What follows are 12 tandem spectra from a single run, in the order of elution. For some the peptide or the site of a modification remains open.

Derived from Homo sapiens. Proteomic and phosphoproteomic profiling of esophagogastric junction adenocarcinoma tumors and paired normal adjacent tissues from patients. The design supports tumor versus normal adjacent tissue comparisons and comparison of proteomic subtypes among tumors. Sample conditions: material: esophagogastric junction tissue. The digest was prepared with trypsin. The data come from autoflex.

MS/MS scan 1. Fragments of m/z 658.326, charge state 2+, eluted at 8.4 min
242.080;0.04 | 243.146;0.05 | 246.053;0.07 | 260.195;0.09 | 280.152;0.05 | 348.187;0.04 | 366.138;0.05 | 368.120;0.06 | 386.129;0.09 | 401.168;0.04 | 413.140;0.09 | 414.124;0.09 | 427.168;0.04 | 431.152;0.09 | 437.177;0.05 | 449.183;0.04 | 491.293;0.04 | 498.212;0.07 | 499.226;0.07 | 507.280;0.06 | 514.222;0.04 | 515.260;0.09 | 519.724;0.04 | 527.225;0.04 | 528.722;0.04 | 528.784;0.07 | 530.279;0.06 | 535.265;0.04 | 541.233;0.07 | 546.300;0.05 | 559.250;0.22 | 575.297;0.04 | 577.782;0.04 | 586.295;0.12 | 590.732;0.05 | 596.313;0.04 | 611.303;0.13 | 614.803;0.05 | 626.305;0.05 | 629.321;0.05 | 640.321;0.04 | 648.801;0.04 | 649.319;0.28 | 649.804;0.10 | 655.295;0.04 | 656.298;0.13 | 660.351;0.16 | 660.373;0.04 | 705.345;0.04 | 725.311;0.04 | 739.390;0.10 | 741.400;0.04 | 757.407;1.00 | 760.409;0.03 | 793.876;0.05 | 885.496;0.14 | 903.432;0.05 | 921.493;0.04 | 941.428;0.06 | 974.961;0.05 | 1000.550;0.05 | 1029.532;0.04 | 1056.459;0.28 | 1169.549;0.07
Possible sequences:
1) SGN[+0.9840]GNKPPSTDLK - confident, 98%
Calculated mass: 1314.6416 Da; Explained intensity: 65%; Measured neutral mass: 1314.637 Da; Stretches of unproven order: G4-N5, P8-T10
Ion assignments: y7 757.407, b11 1056.459, p-H2O++ 649.319, b6 559.250, y6 660.351, y8 885.496, int PPSTDL 611.303, b7 656.298, y11++ 586.295, y7-H2O 739.390, p-NH3++ 649.804, b5-H2O 413.140, b5 431.152, b5-NH3 414.124, y2 260.195, b6-H2O 541.233, b12 1169.549, y10++ 528.784, b10 941.428, int NK 243.146, y12++ 614.803, b11-H2O++ 519.724, int PSTD 401.168, y11-NH3++ 577.782, b3-H2O 242.080

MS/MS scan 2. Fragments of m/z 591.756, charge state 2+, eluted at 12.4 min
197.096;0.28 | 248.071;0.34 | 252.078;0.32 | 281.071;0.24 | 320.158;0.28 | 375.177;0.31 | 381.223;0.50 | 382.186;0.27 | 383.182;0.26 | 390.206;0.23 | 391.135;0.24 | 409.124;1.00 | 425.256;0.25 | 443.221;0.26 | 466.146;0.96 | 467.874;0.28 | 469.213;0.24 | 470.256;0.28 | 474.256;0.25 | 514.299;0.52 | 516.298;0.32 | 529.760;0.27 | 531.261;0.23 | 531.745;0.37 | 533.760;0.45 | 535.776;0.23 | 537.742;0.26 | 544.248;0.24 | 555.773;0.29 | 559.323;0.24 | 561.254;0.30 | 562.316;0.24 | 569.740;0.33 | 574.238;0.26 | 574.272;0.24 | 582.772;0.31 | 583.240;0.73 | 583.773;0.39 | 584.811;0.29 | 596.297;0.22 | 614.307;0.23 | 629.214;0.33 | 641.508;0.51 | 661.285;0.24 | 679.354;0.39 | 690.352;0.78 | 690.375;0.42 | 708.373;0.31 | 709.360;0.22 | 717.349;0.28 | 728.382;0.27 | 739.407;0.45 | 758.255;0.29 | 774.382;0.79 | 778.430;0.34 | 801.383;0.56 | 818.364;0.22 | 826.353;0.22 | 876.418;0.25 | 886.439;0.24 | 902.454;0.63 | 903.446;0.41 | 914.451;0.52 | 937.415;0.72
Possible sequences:
1) C[+39.9949]HQGYELHR - unlikely, 35%
Measured neutral mass: 1181.497 Da
Ion assignments: b3 409.124, b4 466.146, y6 774.382, p-NH3++ 583.240, y7 902.454, b5 629.214, b6 758.255, y7-NH3++ 443.221, y3 425.256, b2 281.071

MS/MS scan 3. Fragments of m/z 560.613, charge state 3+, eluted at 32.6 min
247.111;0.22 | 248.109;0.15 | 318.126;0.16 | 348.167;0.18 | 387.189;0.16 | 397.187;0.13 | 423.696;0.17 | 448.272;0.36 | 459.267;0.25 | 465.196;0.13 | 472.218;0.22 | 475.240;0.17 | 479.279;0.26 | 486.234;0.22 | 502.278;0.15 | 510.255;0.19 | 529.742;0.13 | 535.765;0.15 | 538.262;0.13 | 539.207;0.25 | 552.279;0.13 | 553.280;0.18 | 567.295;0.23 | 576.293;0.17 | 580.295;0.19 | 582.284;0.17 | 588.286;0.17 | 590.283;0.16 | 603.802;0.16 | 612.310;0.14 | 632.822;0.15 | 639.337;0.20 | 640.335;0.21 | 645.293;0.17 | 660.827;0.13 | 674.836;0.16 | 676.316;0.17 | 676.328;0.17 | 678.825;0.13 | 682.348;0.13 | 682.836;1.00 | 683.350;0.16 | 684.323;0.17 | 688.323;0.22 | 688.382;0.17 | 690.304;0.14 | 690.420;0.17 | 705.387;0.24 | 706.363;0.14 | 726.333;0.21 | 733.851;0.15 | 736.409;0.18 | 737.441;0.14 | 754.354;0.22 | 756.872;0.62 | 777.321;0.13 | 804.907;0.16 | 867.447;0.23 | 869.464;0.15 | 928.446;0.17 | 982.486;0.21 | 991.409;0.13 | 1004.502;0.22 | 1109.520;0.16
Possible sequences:
1) APFTSATHLDHVRPM - confident, 99%
Calculated mass: 1678.8250 Da; Explained intensity: 22%; Measured neutral mass: 1678.817 Da; Termini: one end was not made by the enzyme; Stretches of unproven order: P2-F3, T4-A6, L9-D10, V12-R13, P14-M15
Ion assignments: y12++ 682.836, y7 867.447, y8 1004.502, b5-H2O 486.234, y2 247.111, y5 639.337, y9++ 553.280, b7 676.328, y14++ 804.907, y4 502.278

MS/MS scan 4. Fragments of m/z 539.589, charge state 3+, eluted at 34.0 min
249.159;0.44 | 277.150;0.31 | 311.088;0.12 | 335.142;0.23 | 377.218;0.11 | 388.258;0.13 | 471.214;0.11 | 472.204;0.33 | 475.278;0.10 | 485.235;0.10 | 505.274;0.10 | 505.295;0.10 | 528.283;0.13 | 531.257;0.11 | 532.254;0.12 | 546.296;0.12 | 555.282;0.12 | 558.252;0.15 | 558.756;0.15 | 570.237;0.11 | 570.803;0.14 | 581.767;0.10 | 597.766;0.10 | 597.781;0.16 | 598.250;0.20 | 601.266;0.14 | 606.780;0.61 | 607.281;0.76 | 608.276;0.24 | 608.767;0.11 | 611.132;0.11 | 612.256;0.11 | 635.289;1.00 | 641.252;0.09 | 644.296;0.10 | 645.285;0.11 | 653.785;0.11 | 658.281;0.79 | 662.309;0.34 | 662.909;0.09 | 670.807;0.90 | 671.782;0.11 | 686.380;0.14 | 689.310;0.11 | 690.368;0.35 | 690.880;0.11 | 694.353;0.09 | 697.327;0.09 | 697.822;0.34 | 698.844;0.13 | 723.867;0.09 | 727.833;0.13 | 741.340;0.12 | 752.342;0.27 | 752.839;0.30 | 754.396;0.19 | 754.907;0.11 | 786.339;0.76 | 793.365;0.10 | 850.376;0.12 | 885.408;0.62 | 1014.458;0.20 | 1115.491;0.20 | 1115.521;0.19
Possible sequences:
1) LYAGPTEVQWHC[+57.0215]R - confident, 99%
Calculated mass: 1615.7565 Da; Explained intensity: 57%; Measured neutral mass: 1615.745 Da; Termini: one end was not made by the enzyme; Stretches of unproven order: C12-R13
Ion assignments: y10++ 635.289, y11++ 670.807, y4 658.281, y5 786.339, y9++ M+1 607.281, y6 885.408, y9++ 606.780, a2 249.159, y3 472.204, b2 277.150, y12++ M+1 752.839, y12++ 752.342, y2 335.142, y8 1115.491, y7 1014.458, y8++ M+1 558.756, y8++ 558.252, y9-H2O++ 597.766, y4-NH3 641.252

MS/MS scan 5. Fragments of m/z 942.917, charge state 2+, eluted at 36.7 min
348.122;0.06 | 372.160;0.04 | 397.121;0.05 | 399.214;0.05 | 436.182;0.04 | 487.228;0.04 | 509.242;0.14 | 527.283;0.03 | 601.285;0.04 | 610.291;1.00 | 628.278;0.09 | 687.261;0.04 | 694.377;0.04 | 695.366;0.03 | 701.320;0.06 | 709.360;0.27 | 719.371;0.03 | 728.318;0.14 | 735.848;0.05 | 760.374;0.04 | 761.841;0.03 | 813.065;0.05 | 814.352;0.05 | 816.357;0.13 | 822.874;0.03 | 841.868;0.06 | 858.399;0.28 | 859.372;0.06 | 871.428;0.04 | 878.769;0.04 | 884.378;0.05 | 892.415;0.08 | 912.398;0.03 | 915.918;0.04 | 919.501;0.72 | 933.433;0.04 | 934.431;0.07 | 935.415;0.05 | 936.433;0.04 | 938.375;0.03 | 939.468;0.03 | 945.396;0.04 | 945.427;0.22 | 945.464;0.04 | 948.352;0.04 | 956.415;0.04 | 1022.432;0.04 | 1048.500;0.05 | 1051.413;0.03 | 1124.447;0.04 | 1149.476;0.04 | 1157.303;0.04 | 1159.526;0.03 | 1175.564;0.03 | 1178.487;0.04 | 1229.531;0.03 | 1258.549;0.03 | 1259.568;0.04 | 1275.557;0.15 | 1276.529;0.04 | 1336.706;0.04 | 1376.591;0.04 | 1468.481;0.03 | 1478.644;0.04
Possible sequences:
1) KYDGYTSC[+47.9847]PLVTGYNR - possible, 40%
Measured neutral mass: 1883.819 Da
Ion assignments: y5 610.291, y8 919.501, y6 709.360, b11 1275.557, y4 509.242, b6 728.318, int TGYN 436.182, y13 1478.644, b12 1376.591, y11 1258.549

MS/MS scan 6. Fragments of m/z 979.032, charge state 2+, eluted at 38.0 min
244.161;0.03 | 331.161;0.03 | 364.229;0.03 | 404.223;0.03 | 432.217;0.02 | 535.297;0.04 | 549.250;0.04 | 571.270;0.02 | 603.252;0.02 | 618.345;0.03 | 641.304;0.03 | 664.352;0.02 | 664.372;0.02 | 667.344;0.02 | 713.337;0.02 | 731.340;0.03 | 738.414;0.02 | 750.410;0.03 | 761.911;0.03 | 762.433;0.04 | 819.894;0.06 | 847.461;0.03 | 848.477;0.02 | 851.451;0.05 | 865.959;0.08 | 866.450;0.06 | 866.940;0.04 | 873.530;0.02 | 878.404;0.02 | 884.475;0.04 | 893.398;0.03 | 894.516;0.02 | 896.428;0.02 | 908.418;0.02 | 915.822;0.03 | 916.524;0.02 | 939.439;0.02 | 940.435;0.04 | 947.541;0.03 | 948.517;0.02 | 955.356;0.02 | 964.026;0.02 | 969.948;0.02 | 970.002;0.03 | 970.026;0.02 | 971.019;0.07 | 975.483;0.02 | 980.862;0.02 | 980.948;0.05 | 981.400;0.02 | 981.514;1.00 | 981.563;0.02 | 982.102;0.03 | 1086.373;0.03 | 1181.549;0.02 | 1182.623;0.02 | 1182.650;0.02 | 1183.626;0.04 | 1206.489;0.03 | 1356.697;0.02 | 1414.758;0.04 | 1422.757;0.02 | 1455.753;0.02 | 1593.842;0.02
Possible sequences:
1) IIHGNQIATN[+0.9840]GVVHVIDR - possible, 55%
2) IIHGNQ[+0.9840]IATNGVVHVIDR - unlikely, 5%
The fragments leave the site open.
Measured neutral mass: 1956.049 Da
Ion assignments (first sequence): y16++ 865.959, b5 535.297, b3 364.229, b8 847.461, y13 1422.757, p-H2O++ 970.026, y8 894.516, b14 1455.753, y15 1593.842, y6 738.414, b9 948.517

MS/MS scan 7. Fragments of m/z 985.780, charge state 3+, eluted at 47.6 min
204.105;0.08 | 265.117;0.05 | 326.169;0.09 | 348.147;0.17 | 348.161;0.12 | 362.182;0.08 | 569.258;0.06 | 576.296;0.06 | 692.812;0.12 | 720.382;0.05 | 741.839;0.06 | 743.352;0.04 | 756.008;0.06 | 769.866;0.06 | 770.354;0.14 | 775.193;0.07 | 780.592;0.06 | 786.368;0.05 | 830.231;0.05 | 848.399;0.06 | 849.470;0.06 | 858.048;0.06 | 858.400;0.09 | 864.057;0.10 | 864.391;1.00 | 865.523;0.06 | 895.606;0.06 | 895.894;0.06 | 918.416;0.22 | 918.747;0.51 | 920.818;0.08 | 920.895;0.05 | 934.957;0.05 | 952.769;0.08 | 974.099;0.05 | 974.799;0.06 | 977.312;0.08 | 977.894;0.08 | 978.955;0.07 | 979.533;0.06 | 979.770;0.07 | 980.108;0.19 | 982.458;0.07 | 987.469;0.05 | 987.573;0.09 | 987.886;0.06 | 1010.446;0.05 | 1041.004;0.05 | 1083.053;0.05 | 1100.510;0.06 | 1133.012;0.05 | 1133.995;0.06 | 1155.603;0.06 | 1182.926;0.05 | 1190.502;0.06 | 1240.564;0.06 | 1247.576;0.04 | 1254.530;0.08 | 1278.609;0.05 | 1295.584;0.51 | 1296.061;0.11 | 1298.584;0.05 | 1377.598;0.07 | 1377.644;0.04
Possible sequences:
1) TTYPIDETMIHN[+0.9840]GPPHNSNFGYSYAK - unlikely, 30%
2) TTYPIDETMIHNGPPHN[+0.9840]SNFGYSYAK - unlikely, 10%
3) TTYPIDETMIHNGPPHNSN[+0.9840]FGYSYAK - unlikely, 10%
The fragments leave the site open.
Measured neutral mass: 2954.318 Da
Ion assignments (first sequence): y23++ 1295.584, y24+++ M+1 918.747, y24+++ 918.416, p-NH3+++ 980.108, y12++ 692.812, b3-H2O 348.161, y23+++ 864.057, int PID 326.169, p-H2O+++ 979.770, b5 576.296, y16++ 895.894, y14++ 769.866, y21++ 1190.502, b14++ 786.368, y20++ 1133.012

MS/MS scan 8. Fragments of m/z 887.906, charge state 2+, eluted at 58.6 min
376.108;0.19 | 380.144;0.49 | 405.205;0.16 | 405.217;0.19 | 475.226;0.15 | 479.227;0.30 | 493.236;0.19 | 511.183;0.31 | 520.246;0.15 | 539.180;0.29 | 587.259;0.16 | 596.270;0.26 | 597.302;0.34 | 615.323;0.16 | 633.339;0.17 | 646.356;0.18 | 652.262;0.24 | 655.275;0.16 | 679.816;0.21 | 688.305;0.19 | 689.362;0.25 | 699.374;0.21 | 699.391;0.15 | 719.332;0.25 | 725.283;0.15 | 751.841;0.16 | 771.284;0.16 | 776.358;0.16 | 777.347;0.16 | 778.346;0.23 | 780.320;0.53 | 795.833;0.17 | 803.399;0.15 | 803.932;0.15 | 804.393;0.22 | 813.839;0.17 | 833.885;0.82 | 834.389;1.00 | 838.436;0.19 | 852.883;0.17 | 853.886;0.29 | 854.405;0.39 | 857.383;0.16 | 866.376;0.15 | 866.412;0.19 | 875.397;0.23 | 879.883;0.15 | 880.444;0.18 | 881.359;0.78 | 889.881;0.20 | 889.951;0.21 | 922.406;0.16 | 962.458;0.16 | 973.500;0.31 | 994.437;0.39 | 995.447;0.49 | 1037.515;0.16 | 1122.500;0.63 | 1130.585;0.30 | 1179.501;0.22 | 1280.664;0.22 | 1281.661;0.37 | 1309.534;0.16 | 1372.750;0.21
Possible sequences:
1) ALGYDGNSPPSVPSWLD - possible, 50%
Measured neutral mass: 1773.797 Da
Ion assignments: b9 875.397, b8 778.346, b4 405.217, b9-H2O 857.383, b5 520.246, y7 803.399

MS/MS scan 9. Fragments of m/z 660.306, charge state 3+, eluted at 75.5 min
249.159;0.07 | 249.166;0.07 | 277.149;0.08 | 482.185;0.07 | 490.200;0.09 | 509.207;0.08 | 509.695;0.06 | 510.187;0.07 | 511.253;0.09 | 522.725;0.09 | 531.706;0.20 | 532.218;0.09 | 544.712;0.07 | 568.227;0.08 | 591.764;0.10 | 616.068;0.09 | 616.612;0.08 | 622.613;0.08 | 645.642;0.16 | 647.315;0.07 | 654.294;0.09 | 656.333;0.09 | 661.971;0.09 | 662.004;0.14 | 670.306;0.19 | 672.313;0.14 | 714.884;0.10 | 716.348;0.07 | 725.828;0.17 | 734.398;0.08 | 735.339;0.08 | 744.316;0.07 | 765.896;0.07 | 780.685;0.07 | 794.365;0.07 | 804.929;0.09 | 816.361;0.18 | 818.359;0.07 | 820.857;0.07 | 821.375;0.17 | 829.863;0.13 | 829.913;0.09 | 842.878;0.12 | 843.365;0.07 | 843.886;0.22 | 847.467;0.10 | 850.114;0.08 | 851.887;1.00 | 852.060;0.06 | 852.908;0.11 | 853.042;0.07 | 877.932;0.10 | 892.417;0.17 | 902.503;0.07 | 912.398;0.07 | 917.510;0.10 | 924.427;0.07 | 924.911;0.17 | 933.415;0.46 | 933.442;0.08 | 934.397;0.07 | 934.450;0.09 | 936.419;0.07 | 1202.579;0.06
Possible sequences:
1) LYAYEPADTALLLDNMK with a calcium ion in place of two protons (+37.947 Da) (unlocalised) - possible, 40%
Measured neutral mass: 1977.896 Da
Ion assignments: y15++ 851.887, y16++ 933.415, y12++ 670.306, y14++ 816.361, y16-NH3++ 924.911, y13-H2O++ 725.828, y15-H2O++ 842.878, y8 917.510, y4-NH3 490.200, p-H2O+++ 654.294, b4 511.253, y16+++ 622.613, b2 277.149, y16-H2O++ 924.427, y15-NH3++ 843.365, a2 249.159

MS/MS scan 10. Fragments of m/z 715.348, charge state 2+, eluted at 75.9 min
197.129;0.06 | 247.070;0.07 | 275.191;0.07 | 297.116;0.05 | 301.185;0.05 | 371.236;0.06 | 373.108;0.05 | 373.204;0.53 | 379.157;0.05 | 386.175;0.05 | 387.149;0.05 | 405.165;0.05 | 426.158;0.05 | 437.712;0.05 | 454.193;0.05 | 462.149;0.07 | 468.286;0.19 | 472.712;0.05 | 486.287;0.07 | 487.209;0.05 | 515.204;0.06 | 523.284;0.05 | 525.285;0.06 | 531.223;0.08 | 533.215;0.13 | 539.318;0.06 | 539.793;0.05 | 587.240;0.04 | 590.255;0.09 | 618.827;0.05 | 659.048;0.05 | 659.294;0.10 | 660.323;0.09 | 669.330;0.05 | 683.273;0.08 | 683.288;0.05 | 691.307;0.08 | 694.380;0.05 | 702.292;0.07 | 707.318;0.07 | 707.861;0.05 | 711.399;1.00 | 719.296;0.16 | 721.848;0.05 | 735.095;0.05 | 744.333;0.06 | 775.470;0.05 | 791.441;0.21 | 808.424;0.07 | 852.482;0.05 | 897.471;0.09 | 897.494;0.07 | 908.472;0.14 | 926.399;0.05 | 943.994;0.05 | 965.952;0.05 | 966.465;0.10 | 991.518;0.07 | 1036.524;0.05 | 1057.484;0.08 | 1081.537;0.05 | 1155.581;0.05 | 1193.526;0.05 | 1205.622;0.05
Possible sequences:
1) STSEGAWPQLPSGL - probable, 90%
Calculated mass: 1428.6885 Da; Explained intensity: 44%; Measured neutral mass: 1428.681 Da; Termini: one end was not made by the enzyme; Stretches of unproven order: S1-E4, G5-A6, P8-Q9, P11-L14
Ion assignments: y7 711.399, y4 373.204, y5-H2O 468.286, b7 719.296, b6 533.215, y8 897.471, b10 1057.484, y5 486.287, b6-H2O 515.204, b4 405.165, b4-H2O 387.149, y7-NH3 694.380, b9-H2O 926.399, int PQLPS 523.284

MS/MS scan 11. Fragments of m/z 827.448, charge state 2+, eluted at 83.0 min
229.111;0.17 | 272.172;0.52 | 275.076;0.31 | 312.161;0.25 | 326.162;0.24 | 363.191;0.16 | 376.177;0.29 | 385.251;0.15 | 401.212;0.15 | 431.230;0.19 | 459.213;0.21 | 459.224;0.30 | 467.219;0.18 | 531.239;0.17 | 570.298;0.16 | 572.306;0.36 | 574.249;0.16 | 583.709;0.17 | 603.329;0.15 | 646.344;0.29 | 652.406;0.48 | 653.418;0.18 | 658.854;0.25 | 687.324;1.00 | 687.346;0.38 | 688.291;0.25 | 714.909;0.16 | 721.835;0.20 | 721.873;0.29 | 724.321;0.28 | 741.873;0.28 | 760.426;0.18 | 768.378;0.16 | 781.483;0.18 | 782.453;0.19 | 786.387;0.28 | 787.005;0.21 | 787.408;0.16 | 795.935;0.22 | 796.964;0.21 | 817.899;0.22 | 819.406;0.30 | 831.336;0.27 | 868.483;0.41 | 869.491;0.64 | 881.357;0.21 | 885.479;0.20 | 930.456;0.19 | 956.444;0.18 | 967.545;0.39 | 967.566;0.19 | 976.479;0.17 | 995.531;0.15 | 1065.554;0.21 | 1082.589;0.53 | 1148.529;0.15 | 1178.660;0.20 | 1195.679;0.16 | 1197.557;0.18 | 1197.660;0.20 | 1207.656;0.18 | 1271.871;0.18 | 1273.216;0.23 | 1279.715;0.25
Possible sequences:
1) [+26.0157]-IGDFIDVSEGPLIPR - probable, 90%
Calculated mass: 1652.8774 Da; Explained intensity: 32%; Measured neutral mass: 1652.881 Da; Stretches of unproven order: I1-D3, S8-E9, G10-L12, P14-R15
Ion assignments: b6 687.324, y10 1082.589, y2 272.172, y6 652.406, y8 868.483, b5 572.306, b4 459.224, b3 312.161, y10-NH3 1065.554, y11-NH3 1178.660, a4 431.230, y9 967.566, b7-H2O 768.378, y11 1195.679, y3 385.251

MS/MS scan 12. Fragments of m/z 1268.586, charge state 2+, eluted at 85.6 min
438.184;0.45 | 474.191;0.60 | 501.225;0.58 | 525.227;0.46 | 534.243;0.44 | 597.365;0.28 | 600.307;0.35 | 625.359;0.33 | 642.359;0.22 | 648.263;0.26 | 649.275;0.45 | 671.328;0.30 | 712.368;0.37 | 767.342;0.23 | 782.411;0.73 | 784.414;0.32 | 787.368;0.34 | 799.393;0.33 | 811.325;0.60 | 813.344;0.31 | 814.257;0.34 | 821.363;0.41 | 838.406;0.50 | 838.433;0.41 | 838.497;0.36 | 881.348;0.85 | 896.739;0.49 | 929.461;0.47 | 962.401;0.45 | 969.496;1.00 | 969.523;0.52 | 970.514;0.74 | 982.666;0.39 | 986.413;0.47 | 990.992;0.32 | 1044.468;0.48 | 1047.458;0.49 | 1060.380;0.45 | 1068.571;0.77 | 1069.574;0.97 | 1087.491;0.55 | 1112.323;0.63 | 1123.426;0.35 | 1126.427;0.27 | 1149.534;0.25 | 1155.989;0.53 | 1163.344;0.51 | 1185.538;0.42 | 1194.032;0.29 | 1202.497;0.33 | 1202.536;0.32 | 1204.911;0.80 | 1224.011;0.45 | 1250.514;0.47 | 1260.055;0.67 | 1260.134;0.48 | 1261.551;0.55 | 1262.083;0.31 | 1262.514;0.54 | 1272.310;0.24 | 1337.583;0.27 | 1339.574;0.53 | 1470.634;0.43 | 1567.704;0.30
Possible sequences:
1) [+26.0157]-VLEC[+57.0215]LASGIVMPDGSGIYDPC[+57.0215]EK - unlikely, 35%
Measured neutral mass: 2535.157 Da
Ion assignments: b9 969.496, b10 M+1 1069.574, b10 1068.571, p-NH3++ 1260.055, y6 811.325, b8-H2O 838.406, b6 712.368, b7 799.393, y14 1567.704, y12 1337.583, y5 648.263